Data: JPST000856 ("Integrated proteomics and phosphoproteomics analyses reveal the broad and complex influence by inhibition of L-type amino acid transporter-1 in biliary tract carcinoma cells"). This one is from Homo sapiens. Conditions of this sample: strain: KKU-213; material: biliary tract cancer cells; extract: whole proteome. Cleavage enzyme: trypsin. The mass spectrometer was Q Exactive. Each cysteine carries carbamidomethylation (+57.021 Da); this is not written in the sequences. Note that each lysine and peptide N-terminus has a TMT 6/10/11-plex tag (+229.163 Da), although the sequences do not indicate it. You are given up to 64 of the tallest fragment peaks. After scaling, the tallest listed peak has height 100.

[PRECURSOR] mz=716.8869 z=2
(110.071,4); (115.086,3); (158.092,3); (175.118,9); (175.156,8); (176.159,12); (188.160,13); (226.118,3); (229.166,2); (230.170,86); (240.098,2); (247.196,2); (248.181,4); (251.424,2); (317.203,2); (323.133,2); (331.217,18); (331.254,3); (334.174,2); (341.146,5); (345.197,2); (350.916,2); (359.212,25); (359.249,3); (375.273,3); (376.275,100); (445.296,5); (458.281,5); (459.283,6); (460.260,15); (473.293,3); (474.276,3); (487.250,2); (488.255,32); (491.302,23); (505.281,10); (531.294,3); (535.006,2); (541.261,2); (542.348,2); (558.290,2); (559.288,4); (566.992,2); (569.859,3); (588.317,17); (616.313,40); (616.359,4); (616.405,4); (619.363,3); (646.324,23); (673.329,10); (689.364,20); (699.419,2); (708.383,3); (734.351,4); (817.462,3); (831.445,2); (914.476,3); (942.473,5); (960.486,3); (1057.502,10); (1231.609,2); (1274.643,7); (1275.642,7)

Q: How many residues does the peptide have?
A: The peptide has 8 residues.

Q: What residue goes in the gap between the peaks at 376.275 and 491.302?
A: A gap of 115.027 fits asparagine (N) with deamidation, residue mass 115.027.

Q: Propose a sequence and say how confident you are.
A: EEQTPQN[Deamidated]K
Assignment confidence: confident

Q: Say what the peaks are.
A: 226.118: internal-PQ, 230.170: tag ion, 331.217: a1, 341.146: internal-PQN[Deamidated], 359.212: b1, 359.249: y1-NH3, 376.275: y1, 460.260: a2, 473.293: y2-H2O, 474.276: y2-NH3, 488.255: b2, 491.302: y2, 588.317: a3, 616.313: b3, 619.363: y3, 817.462: y5, 914.476: a6, 942.473: b6, 1057.502: b7

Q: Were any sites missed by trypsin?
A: Missed cleavages: none.